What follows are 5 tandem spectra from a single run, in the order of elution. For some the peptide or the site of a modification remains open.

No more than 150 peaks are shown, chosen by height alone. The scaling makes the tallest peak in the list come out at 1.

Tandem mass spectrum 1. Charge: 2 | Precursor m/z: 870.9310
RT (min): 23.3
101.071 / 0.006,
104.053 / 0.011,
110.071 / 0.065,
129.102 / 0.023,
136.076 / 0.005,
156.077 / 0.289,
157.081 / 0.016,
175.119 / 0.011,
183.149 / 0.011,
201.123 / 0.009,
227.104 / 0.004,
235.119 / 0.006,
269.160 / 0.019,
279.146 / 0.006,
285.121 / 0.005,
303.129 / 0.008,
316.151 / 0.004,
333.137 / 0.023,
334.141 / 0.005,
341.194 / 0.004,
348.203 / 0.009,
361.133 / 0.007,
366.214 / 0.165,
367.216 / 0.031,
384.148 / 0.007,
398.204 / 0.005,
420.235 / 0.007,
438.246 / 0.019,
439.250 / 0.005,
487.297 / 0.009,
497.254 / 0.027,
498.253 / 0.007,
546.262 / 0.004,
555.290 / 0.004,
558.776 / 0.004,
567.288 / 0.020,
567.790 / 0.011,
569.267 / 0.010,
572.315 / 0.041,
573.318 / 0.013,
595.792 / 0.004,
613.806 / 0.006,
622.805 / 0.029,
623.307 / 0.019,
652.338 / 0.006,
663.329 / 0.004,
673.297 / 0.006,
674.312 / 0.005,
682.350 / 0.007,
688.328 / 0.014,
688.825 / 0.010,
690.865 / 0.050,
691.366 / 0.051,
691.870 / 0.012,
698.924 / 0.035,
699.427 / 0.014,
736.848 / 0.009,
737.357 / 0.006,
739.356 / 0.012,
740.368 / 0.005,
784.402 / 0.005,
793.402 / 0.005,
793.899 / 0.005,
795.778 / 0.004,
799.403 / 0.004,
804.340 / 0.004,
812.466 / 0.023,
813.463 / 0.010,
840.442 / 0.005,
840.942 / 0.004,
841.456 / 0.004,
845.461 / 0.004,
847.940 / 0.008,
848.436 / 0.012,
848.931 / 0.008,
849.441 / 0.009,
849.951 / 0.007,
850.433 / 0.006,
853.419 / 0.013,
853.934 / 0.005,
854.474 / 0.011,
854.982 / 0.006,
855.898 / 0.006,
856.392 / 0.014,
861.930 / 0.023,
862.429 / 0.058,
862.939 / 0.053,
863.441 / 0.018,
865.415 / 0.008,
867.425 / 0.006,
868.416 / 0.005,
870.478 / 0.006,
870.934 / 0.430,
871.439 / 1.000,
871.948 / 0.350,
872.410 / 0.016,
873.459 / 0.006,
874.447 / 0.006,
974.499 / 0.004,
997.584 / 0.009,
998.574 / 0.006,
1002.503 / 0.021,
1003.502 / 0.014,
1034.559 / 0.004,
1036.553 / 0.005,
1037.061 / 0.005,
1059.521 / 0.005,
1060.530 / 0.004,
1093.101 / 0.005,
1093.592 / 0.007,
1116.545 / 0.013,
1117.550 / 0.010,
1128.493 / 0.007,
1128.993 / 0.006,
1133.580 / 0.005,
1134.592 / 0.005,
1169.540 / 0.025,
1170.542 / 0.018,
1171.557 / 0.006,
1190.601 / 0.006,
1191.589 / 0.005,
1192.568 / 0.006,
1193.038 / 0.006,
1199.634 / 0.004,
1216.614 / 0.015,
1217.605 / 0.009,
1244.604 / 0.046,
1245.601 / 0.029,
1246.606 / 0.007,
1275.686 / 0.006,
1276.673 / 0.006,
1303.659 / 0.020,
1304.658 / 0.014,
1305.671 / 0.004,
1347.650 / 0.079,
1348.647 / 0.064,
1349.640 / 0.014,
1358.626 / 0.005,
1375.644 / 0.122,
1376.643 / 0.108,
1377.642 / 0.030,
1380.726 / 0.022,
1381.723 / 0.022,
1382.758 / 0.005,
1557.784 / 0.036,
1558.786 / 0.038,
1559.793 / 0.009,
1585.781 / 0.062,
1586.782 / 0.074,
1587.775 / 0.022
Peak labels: 156.08 y1, 269.16 y2, 366.21 y3, 497.25 y4, 739.36 y7, 1169.54 y11, 663.33 y12 2+, 303.13 b4, 572.32 b6, 873.46 b9, 1002.50 b10, 1059.52 b11, 1116.55 b12, 558.78 b12 2+, 1244.60 b13, 622.81 b13 2+, 1375.64 b14, 688.33 b14 2+, 736.85 b15 2+, 1585.78 b16, 348.20 y3-H2O, 285.12 b4-H2O, 398.20 b5-H2O, 555.29 b6-NH3, 652.34 b7-NH3, 613.81 b13-H2O 2+, 1358.63 b14-NH3, 845.46 a9, 1216.61 a13, 1347.65 a14, 1557.78 a16, 861.93 parent-H2O 2+, 870.93 parent 2+, 334.14 internal GFE, 101.07 Imm-Q, 104.05 Imm-M, 110.07 Imm-H, 157.08 y1 isotope, 367.22 y3 isotope, 498.25 y4 isotope, 573.32 b6 isotope, 623.31 b13 2+ isotope, 688.83 b14 2+ isotope, 737.36 b15 2+ isotope, 1003.50 b10 isotope, 1060.53 b11 isotope, 1117.55 b12 isotope, 1170.54 y11 isotope, 1245.60 b13 isotope, 1246.61 b13 2nd isotope, 1348.65 a14 isotope, 1349.64 a14 2nd isotope, 1376.64 b14 isotope, 1377.64 b14 2nd isotope, 1558.79 a16 isotope, 1559.79 a16 2nd isotope, 1586.78 b16 isotope, 1587.78 b16 2nd isotope
Call: SGGTIRPGFEGGQMPLH
Match confidence: secure, 99%
Mods: none
Elemental formula: C75H117N23O23S
Precursor error: +3.5 ppm
Source protein: Large ribosomal subunit protein uL15 (rplO, B2UQM8)
Stretches of unproven order: S1-T4, P7-F9

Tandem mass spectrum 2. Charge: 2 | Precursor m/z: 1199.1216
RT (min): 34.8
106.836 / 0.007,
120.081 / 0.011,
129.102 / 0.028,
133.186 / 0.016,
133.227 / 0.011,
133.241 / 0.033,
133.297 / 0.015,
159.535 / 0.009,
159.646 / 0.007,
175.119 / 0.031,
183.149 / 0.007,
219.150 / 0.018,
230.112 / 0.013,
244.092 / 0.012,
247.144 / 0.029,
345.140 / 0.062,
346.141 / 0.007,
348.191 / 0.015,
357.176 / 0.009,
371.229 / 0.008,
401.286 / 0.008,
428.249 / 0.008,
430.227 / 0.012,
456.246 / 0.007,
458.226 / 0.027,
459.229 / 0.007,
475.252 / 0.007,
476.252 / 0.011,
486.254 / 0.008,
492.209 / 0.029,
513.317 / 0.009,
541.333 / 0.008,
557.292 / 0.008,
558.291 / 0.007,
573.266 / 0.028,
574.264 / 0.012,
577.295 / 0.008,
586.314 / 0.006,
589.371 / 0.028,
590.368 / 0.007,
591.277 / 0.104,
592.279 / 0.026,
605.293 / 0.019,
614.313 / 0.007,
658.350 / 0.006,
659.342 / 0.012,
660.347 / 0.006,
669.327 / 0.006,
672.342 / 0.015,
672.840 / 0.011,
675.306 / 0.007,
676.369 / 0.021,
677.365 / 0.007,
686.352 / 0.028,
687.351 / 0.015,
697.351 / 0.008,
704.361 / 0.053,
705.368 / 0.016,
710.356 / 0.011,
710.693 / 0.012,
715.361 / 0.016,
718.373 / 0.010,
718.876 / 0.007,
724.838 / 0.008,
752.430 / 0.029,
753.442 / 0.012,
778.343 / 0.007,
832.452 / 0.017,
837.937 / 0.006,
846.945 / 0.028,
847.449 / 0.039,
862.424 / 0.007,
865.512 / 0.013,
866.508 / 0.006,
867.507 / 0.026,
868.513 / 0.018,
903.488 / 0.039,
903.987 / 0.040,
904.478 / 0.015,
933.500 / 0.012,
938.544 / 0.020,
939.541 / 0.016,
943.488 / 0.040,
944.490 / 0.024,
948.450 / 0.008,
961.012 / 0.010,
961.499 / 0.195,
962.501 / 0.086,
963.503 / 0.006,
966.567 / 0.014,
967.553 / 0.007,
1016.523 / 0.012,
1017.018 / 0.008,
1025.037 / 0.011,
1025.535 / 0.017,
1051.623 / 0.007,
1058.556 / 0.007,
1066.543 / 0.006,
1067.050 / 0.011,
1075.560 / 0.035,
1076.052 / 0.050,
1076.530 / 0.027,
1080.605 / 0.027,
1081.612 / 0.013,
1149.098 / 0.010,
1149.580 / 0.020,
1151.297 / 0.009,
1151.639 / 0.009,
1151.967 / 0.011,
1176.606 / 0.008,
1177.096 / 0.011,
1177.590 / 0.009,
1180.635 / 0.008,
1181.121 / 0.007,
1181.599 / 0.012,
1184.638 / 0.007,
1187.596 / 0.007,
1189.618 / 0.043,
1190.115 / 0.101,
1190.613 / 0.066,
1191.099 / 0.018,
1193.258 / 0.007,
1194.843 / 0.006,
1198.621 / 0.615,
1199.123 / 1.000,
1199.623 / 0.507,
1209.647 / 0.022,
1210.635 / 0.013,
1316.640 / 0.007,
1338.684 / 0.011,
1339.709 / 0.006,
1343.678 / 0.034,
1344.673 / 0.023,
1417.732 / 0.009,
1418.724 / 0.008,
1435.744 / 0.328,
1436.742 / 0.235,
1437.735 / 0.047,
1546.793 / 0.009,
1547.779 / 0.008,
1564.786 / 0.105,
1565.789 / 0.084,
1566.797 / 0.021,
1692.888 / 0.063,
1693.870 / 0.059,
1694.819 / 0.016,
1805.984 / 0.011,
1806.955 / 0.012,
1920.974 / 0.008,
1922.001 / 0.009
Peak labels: 175.12 y1, 401.29 y3, 589.37 y5, 752.43 y6, 865.51 y7, 966.57 y8, 1080.61 y9, 1209.65 y10, 1338.68 y11, 1435.74 y12, 718.37 y12 2+, 1564.79 y13, 1692.89 y14, 846.95 y14 2+, 1805.98 y15, 903.49 y15 2+, 1920.97 y16, 961.01 y16 2+, 1025.04 y17 2+, 1075.56 y18 2+, 1149.10 y19 2+, 247.14 b2, 348.19 b3, 476.25 b4, 591.28 b5, 704.36 b6, 832.45 b7, 961.50 b8, 1058.56 b9, 1187.60 b10, 1316.64 b11, 1417.73 y12-H2O, 1546.79 y13-H2O, 837.94 y14-H2O 2+, 1016.52 y17-NH3 2+, 1066.54 y18-H2O 2+, 1067.05 y18-NH3 2+, 573.27 b5-H2O, 686.35 b6-H2O, 943.49 b8-H2O, 219.15 a2, 676.37 a6, 933.50 a8, 1189.62 parent-H2O 2+, 1190.12 parent-NH3 2+, 1198.62 parent 2+, 230.11 internal TQ, 244.09 internal QD, 345.14 internal TQD, 357.18 internal QDI, 371.23 internal IKE, 458.23 internal TQDI, 486.25 internal DIKE, 492.21 internal FTQD, 120.08 Imm-F, 346.14 internal TQD isotope, 459.23 internal TQDI isotope, 574.26 b5-H2O isotope, 592.28 b5 isotope, 687.35 b6-H2O isotope, 705.37 b6 isotope, 718.88 y12 2+ isotope, 847.45 y14 2+ isotope, 866.51 y7 isotope, 903.99 y15 2+ isotope, 944.49 b8-H2O isotope, 962.50 b8 isotope, 963.50 b8 2nd isotope, 1017.02 y17-NH3 2+ isotope, 1025.54 y17 2+ isotope, 1081.61 y9 isotope, 1190.61 parent-NH3 2+ isotope, 1199.12 parent 2+ isotope, 1199.62 parent 2+ 2nd isotope, 1418.72 y12-H2O isotope, 1436.74 y12 isotope, 1437.74 y12 2nd isotope, 1565.79 y13 isotope, 1566.80 y13 2nd isotope
Call: VFTQDIKEPEENTLYSTLLR as its M+1 isotope
Match confidence: secure, 99%
Mods: none
Elemental formula: C107H170N26O36
Source protein: Disulfide bond chaperones of the HSP33 family-like protein (Amuc_1025, B2UQW6)
Stretches of unproven order: S16-T17

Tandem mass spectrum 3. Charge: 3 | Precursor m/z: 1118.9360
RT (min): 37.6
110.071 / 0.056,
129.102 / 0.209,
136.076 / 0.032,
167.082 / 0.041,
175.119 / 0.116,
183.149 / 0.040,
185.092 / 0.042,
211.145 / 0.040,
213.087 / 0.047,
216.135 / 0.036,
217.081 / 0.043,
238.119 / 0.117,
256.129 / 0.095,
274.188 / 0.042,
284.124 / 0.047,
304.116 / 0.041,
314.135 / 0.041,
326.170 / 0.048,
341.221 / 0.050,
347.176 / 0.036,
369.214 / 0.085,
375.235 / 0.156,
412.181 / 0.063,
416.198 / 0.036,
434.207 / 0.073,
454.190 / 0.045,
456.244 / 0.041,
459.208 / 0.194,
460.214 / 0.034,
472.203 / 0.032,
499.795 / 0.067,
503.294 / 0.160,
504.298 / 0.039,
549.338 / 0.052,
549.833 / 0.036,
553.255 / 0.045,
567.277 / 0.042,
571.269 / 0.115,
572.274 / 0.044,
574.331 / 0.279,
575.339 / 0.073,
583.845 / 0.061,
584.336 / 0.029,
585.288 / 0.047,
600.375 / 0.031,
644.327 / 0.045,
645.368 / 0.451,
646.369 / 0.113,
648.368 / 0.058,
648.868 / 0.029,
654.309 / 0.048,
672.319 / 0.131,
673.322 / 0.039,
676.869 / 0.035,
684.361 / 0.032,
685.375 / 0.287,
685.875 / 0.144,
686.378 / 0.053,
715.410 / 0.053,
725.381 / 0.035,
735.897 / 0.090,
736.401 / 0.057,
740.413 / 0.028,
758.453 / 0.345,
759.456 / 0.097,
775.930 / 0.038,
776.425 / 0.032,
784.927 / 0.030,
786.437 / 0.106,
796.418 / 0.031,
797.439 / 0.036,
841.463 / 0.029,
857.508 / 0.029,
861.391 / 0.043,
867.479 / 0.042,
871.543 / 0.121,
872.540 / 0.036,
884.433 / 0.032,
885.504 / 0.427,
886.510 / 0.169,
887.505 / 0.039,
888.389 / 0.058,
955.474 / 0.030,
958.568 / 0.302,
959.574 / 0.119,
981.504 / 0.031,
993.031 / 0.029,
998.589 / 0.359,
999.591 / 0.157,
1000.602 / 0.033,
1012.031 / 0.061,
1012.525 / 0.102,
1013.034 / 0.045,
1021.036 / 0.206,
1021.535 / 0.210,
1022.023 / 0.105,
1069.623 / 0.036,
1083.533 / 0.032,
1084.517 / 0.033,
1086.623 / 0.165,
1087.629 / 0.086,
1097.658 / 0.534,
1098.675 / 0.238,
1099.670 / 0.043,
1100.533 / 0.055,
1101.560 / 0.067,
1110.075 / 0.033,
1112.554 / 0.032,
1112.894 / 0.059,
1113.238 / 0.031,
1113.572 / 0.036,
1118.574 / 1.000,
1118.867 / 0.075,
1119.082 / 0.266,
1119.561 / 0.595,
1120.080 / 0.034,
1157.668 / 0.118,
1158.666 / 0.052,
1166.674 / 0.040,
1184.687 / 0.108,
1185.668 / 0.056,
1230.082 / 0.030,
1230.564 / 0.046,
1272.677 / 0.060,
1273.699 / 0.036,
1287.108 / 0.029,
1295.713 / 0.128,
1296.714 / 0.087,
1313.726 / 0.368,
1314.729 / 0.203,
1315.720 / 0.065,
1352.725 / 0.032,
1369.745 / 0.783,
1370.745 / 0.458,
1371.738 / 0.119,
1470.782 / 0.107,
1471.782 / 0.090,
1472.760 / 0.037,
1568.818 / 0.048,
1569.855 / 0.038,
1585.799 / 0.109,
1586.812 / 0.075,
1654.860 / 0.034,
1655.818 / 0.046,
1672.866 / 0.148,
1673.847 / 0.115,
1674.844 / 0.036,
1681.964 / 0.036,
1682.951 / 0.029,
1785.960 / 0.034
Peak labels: 175.12 y1, 274.19 y2, 375.24 y3, 503.29 y4, 574.33 y5, 645.37 y6, 758.45 y7, 871.54 y8, 958.57 y9, 1086.62 y10, 1157.67 y11, 1272.68 y12, 1369.75 y13, 685.38 y13 2+, 1470.78 y14, 735.90 y14 2+, 1585.80 y15, 1672.87 y16, 1785.96 y17, 1021.04 y20 2+, 600.38 b6, 715.41 b7, 786.44 b8, 885.50 b9, 998.59 b10, 499.80 b10 2+, 1097.66 b11, 549.34 b11 2+, 1184.69 b12, 1313.73 b13, 784.93 b16 2+, 1681.96 b17, 841.46 b17 2+, 993.03 b20 2+, 1352.73 y13-NH3, 676.87 y13-NH3 2+, 1568.82 y15-NH3, 1654.86 y16-H2O, 1655.82 y16-NH3, 1012.03 y20-H2O 2+, 1012.53 y20-NH3 2+, 867.48 b9-H2O, 1166.67 b12-H2O, 583.85 b12-H2O 2+, 584.34 b12-NH3 2+, 1295.71 b13-H2O, 648.37 b13-H2O 2+, 740.41 b15-H2O 2+, 775.93 b16-H2O 2+, 857.51 a9, 167.08 internal PS-H2O, 185.09 internal PS, 213.09 internal PD, 217.08 internal SE, 238.12 internal PSA-H2O, 256.13 internal PSA, 284.12 internal PDA, 304.12 internal SDT, 314.14 internal SEP, 369.21 internal PSAL, 412.18 internal PDAQ, 456.24 internal PSALS, 571.27 internal PSALSD, 504.30 y4 isotope, 572.27 internal PSALSD isotope, 575.34 y5 isotope, 646.37 y6 isotope, 648.87 b13-H2O 2+ isotope, 685.88 y13 2+ isotope, 686.38 y13 2+ 2nd isotope, 736.40 y14 2+ isotope, 759.46 y7 isotope, 776.43 b16-H2O 2+ isotope, 872.54 y8 isotope, 886.51 b9 isotope, 959.57 y9 isotope, 999.59 b10 isotope, 1000.60 b10 2nd isotope, 1013.03 y20-NH3 2+ isotope, 1021.54 y20 2+ isotope, 1087.63 y10 isotope, 1158.67 y11 isotope, 1296.71 b13-H2O isotope, 1314.73 b13 isotope, 1370.75 y13 isotope, 1371.74 y13 2nd isotope, 1471.78 y14 isotope, 1586.81 y15 isotope
Call: KLLSSADAVLVSEPSALSDTPDAQSLLAAQTVR as its M+1 isotope
Match confidence: secure, 99%
Mods: none
Elemental formula: C144H245N39O52
Source protein: CHASE2 domain-containing protein (Amuc_1698, B2UM72)
Stretches of unproven order: K1-A6, P14-A16

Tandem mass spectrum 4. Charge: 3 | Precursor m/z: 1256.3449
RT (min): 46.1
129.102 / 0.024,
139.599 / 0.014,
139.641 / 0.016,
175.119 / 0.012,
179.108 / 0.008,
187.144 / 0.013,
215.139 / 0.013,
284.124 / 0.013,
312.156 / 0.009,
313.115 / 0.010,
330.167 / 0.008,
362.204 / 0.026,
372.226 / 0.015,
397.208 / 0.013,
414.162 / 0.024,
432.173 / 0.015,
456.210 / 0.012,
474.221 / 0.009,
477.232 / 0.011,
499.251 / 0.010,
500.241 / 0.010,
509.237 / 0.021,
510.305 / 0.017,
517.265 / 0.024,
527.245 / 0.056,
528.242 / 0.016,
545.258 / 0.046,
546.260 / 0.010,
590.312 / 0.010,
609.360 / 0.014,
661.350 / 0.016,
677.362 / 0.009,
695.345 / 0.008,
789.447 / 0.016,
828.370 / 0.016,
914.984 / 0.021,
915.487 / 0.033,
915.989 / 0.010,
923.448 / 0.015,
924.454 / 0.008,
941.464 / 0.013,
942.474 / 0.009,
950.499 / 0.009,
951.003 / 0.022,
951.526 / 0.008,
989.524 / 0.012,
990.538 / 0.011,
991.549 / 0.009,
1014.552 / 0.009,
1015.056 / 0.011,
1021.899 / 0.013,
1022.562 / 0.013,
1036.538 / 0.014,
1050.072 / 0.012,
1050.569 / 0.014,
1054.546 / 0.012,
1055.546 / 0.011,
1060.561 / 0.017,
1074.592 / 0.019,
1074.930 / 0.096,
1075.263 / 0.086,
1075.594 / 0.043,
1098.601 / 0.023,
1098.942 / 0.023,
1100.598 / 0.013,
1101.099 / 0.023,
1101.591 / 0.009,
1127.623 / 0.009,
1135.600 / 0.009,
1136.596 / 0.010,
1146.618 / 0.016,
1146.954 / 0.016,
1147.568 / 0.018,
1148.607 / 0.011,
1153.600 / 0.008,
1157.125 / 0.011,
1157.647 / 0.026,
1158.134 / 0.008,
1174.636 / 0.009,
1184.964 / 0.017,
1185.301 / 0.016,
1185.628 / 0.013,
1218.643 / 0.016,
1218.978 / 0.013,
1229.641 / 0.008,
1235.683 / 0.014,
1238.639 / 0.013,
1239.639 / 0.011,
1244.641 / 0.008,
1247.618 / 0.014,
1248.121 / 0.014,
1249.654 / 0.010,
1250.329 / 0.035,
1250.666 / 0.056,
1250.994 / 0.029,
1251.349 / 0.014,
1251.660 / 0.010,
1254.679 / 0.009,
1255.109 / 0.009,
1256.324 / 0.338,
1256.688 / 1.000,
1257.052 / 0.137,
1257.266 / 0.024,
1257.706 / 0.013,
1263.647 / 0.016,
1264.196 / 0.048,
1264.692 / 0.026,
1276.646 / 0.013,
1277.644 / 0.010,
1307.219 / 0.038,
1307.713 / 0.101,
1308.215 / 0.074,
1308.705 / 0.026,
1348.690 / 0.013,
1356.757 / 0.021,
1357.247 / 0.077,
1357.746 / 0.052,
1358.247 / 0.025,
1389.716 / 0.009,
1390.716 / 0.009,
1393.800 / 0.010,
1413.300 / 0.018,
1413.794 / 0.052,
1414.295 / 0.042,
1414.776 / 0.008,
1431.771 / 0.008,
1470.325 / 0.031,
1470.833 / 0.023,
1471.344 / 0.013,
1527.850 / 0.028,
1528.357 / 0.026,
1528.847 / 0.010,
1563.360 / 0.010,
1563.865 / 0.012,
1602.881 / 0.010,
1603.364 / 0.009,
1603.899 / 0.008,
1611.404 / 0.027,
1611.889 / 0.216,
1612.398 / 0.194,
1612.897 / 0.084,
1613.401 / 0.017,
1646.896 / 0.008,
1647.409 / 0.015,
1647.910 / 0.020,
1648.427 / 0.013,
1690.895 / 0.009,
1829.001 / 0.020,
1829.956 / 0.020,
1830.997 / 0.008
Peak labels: 362.20 y4, 477.23 y5, 590.31 y6, 661.35 y7, 789.45 y8, 989.52 y10, 1060.56 y11, 1276.65 y13, 1389.72 y14, 1829.00 y19, 914.98 y19 2+, 950.50 y20 2+, 1014.55 y21 2+, 1050.07 y22 2+, 1100.60 y23 2+, 1157.13 y24 2+, 1307.22 y28 2+, 1356.76 y29 2+, 1413.30 y30 2+, 1611.40 y34 2+, 1646.90 y35 2+, 215.14 b2, 330.17 b3, 474.22 b5, 545.26 b6, 828.37 b9, 941.46 b10, 1054.55 b11, 1153.60 b12, 129.10 y1-H2O, 1148.61 y24-NH3 2+, 1254.68 y27-H2O 2+, 1602.88 y34-NH3 2+, 312.16 b3-H2O, 456.21 b5-H2O, 527.25 b6-H2O, 695.35 b8-H2O, 923.45 b10-H2O, 1036.54 b11-H2O, 1135.60 b12-H2O, 187.14 a2, 517.27 a6, 1250.33 parent-NH3 3+, 284.12 internal PAD, 372.23 internal TAKA, 397.21 internal PADL, 609.36 internal PADLLV, 546.26 b6 isotope, 915.49 y19 2+ isotope, 915.99 y19 2+ 2nd isotope, 924.45 b10-H2O isotope, 942.47 b10 isotope, 951.00 y20 2+ isotope, 1015.06 y21 2+ isotope, 1050.57 y22 2+ isotope, 1055.55 b11 isotope, 1101.10 y23 2+ isotope, 1136.60 b12-H2O isotope, 1250.67 parent-NH3 3+ isotope, 1250.99 parent-NH3 3+ 2nd isotope, 1277.64 y13 isotope, 1307.71 y28 2+ isotope, 1308.22 y28 2+ 2nd isotope, 1308.71 y28 2+ 3rd isotope, 1357.25 y29 2+ isotope, 1357.75 y29 2+ 2nd isotope, 1358.25 y29 2+ 3rd isotope, 1390.72 y14 isotope, 1413.79 y30 2+ isotope, 1414.30 y30 2+ 2nd isotope, 1647.41 y35 2+ isotope, 1647.91 y35 2+ 2nd isotope
Call: LTDGSAPADLLVSGGVITAKAPAGTLLESAAEKALDASGK as its M+1 isotope
Match confidence: secure, 99%
Mods: none
Elemental formula: C163H277N43O58
Source protein: Dihydroorotase, multifunctional complex type (Amuc_0111, B2ULR2)
Stretches of unproven order: L1-T2, G4-S5, P7-D9, S13-V16, P22-L26, E28-S29, A31-E32, A37-K40

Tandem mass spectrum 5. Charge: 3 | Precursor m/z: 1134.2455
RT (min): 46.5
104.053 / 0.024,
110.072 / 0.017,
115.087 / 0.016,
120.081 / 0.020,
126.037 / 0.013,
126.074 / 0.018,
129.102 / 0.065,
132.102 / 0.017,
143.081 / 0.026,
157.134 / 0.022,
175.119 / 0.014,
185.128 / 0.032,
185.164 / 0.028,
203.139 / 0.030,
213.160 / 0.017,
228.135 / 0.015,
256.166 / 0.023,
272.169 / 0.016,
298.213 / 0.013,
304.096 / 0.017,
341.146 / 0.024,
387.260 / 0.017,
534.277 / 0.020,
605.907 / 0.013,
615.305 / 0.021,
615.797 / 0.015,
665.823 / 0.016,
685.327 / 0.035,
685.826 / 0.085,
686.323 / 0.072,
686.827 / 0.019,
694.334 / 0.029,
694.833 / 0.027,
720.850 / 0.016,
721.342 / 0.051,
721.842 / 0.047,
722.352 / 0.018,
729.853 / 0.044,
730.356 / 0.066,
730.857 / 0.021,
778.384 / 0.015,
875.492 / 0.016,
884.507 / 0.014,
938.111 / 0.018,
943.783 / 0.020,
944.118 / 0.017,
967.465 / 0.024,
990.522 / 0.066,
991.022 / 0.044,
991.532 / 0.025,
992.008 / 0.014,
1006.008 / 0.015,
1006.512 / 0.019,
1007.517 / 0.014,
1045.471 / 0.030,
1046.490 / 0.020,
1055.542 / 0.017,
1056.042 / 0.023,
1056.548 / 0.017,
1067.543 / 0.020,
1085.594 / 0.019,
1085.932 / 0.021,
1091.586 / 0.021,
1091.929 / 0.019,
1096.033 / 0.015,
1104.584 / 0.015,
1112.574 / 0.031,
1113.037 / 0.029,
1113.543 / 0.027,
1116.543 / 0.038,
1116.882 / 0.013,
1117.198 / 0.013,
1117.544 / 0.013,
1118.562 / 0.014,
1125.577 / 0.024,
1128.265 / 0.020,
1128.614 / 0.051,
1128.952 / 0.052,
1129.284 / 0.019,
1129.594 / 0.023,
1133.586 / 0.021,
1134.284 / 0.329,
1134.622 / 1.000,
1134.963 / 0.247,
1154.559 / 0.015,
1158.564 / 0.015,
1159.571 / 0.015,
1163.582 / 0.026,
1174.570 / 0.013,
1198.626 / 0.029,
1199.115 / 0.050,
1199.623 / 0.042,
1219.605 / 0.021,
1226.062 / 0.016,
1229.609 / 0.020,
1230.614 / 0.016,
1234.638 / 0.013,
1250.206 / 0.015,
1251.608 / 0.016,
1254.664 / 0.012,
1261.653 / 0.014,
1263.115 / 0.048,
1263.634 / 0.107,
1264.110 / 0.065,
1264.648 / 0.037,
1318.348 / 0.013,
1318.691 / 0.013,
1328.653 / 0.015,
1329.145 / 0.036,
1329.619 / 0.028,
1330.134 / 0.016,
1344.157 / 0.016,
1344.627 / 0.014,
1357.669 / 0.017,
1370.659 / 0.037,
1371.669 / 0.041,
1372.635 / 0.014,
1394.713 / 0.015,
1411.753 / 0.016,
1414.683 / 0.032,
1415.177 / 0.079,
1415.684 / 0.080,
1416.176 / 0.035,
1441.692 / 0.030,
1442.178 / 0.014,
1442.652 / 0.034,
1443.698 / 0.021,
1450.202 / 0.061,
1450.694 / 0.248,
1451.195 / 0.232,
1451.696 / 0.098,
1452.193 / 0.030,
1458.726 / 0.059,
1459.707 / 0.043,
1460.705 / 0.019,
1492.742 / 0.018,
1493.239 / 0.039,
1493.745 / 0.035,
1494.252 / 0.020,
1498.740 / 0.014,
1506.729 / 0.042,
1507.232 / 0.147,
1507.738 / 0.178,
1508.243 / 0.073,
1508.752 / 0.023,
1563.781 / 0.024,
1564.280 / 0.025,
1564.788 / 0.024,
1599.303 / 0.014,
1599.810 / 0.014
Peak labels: 132.10 y1, 203.14 y2, 387.26 y4, 213.16 b2, 1045.47 b10, 1158.56 b11, 1229.61 b12, 615.31 b12 2+, 665.82 b13 2+, 694.33 b14 2+, 1458.73 b15, 729.85 b15 2+, 778.38 b16 2+, 1006.01 b20 2+, 1055.54 b21 2+, 1113.04 b22 2+, 1163.58 b23 2+, 1199.12 b24 2+, 1263.63 b25 2+, 1329.15 b26 2+, 1357.67 b27 2+, 1415.18 b28 2+, 1450.69 b29 2+, 1507.23 b30 2+, 1563.78 b31 2+, 1599.30 b32 2+, 185.13 y2-H2O, 256.17 y3-H2O, 1371.67 y14-H2O, 1112.57 y23-H2O 2+, 1370.66 b14-NH3, 685.33 b14-H2O 2+, 685.83 b14-NH3 2+, 1441.69 b15-NH3, 720.85 b15-H2O 2+, 721.34 b15-NH3 2+, 1154.56 b23-H2O 2+, 1498.74 b30-NH3 2+, 185.16 a2, 115.09 internal AA-CO, 143.08 internal AA, 298.21 internal AII, 304.10 internal MGD, 104.05 Imm-M, 686.32 b14-NH3 2+ isotope, 686.83 b14-NH3 2+ 2nd isotope, 694.83 b14 2+ isotope, 721.84 b15-NH3 2+ isotope, 730.36 b15 2+ isotope, 730.86 b15 2+ 2nd isotope, 1006.51 b20 2+ isotope, 1056.04 b21 2+ isotope, 1056.55 b21 2+ 2nd isotope, 1113.54 b22 2+ isotope, 1159.57 b11 isotope, 1199.62 b24 2+ isotope, 1230.61 b12 isotope, 1415.68 b28 2+ isotope, 1416.18 b28 2+ 2nd isotope, 1451.20 b29 2+ isotope, 1451.70 b29 2+ 2nd isotope, 1452.19 b29 2+ 3rd isotope, 1507.74 b30 2+ isotope, 1508.24 b30 2+ 2nd isotope, 1508.75 b30 2+ 3rd isotope, 1564.28 b31 2+ isotope, 1564.79 b31 2+ 2nd isotope, 1599.81 b32 2+ isotope
Call: VIDQGCRTGDLATGAPGEIRVN[+0.9840]TAEMGDAIIAAL as its M+1 isotope
Match confidence: uncertain, 60%
Close rivals: VIDQGCRTGDLATGAPGEIRVNTAEMGDAIIAAL as its M+2 isotope (outside chance, 30%)
Source protein: 3-isopropylmalate dehydrogenase (leuB, B2UQ84)

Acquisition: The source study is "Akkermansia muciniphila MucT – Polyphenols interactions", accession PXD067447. Sample source (organism): Akkermansia muciniphila ATCC BAA-835. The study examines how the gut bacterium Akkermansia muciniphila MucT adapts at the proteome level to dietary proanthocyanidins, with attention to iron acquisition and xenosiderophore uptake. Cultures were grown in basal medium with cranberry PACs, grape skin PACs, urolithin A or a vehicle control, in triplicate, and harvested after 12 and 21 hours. Recorded for this sample: strain: MucT (ATCC BAA-835); material: cells; medium: basal medium; treatment: vehicle control; time: 21 h. Proteins were cut into peptides with trypsin. These are HCD spectra acquired on Orbitrap Exploris 480.